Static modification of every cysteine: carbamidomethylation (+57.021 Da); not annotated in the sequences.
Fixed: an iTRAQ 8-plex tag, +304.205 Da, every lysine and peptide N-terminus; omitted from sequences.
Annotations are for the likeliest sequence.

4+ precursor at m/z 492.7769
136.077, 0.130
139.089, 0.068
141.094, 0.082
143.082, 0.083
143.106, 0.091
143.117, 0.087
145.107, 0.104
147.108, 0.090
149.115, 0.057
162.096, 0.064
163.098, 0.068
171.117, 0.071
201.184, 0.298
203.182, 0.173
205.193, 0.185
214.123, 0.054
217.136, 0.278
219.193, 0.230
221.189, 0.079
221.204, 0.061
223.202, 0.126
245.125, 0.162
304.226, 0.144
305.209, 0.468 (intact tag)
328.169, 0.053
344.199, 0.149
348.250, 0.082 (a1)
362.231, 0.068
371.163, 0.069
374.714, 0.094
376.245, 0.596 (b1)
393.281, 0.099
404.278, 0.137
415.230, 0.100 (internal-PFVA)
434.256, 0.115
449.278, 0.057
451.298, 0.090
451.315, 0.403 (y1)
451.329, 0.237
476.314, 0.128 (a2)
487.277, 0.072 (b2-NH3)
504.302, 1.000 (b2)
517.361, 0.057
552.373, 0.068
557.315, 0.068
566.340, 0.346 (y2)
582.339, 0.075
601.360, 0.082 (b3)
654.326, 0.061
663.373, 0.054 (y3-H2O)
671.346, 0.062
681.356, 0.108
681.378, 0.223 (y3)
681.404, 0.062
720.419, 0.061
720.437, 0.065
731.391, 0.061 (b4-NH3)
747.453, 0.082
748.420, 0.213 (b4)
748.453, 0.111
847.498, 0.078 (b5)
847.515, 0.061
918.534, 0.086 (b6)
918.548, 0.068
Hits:
#1 AQPFVAAANIDDK: 99%
PTMs: only the fixed ones; Theoretical neutral mass: 1967.0937 Da; Precursor error: -7.7 ppm; Cleavages seen: 9 of 12; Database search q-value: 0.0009; From protein: PDZ and LIM domain protein 3 (PDLIM3, A0ABI7X357); Neutral mass: 1967.078 Da; Stretches of unproven order: A7-I10

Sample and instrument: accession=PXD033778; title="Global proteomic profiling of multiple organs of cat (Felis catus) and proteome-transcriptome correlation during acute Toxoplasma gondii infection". Organism: Felis catus. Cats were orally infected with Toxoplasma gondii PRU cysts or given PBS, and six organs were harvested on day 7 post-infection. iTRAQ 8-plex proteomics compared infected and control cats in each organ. Experimental condition: time: 7 days post-infection. Proteins were subjected to digestion with trypsin. MS/MS acquired on TripleTOF 5600.